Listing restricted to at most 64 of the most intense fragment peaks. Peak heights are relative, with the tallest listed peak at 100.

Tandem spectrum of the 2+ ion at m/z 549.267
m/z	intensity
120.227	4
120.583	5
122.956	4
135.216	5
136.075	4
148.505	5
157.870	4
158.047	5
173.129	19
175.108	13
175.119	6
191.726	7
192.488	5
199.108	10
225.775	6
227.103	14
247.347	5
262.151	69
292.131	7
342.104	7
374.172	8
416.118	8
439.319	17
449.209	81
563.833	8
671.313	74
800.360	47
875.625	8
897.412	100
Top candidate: SLPEFFDSR [99%]
Modified residues: none; Formula: C50H72N12O16; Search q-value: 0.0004; From protein: SWI/SNF complex subunit SWI3B (SWI3B, Q84JG2)
Annotation:
- 173.129: a2
- 175.119: y1
- 199.108: int. PE-CO
- 227.103: int. PE
- 262.151: y2
- 374.172: int. PEF
- 449.209: y7²⁺
- 671.313: y5
- 800.360: y6
- 897.412: y7

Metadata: Sample: Arabidopsis thaliana. Proteolysis was carried out with trypsin. Data were collected on Q Exactive. Charge deconvolution was applied to those fragments whose charge was readable.